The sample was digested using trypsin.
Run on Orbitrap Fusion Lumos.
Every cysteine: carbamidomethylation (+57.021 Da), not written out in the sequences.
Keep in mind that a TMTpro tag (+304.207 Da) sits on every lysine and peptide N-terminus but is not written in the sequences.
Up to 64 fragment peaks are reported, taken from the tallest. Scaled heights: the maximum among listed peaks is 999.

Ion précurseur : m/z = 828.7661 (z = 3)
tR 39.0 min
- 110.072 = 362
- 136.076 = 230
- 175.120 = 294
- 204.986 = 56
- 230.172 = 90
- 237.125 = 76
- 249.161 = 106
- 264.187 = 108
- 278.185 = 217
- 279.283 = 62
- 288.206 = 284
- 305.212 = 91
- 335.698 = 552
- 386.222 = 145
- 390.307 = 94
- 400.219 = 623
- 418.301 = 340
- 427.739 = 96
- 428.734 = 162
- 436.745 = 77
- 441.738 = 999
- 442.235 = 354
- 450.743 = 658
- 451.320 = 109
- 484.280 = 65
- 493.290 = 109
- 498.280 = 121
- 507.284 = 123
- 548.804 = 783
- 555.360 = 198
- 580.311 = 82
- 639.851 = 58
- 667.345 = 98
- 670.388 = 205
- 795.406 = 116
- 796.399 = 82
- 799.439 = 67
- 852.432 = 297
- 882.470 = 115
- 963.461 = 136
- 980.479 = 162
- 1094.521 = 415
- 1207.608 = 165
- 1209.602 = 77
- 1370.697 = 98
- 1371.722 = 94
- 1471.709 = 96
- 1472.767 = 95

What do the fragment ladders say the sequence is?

The precursor, m/z 828.7661 with charge state 3+, has neutral mass 2483.276 Da.

For the y series, read from the C-terminus and start from water plus a proton (19.018):
y1 175.120: +156.102 = R
y2 288.206: +113.086 = L/I
y4 580.311: +292.105 = possibly E + Y (order not shown)
y5 667.345: +87.034 = S
y6 795.406: +128.061 = Q
y7 852.432: +57.026 = G
y8 980.479: +128.047 = Q
y9 1094.521: +114.042 = N
y10 1207.608: +113.087 = L/I
y12 1471.709: +264.101 = possibly T + Y (order not shown)
Whole peptide (MH+) minus the last y ion: 1012.57 = a gap of unknown composition

Beginning at a proton (1.007), read the b ions from the N-terminus:
b1 418.301: +417.294 = L/I with the terminal +304.21
b2 555.360: +137.059 = H
b3 670.388: +115.028 = D
b4 799.439: +129.051 = E

Joining the ladders at b 799.439 and y 1471.709: 214.14 = possibly L/I + T (order not shown)

So far the sequence reads LHDE{214.14}{264.101}LNQGQS{292.105}LR, with masses in place of the unread parts. L = Leu or Ile.

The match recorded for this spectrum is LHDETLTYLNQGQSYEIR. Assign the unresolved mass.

- TL: calculated 214.132, observed 214.14
- TY: calculated 264.111, observed 264.101
- YE: calculated 292.106, observed 292.105
The whole peptide comes to 2483.262 Da, against 2483.276 measured.

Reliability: 99%
What each peak is: imm. H at 110.072, imm. Y at 136.076, y1 at 175.120, b2++ at 278.185, y2 at 288.206, b3++ at 335.698, a1 at 390.307, b4++ at 400.219, b1 at 418.301, b5-H2O++ at 441.738, b5++ at 450.743, b6-H2O++ at 498.280, b6++ at 507.284, b7-H2O++ at 548.804, b2 at 555.360, y4 at 580.311, y5 at 667.345, b3 at 670.388, y6 at 795.406, b4 at 799.439, y7 at 852.432, b5-H2O at 882.470, y8-NH3 at 963.461, y8 at 980.479, y9 at 1094.521, y10 at 1207.608, y11 at 1370.697, y12 at 1471.709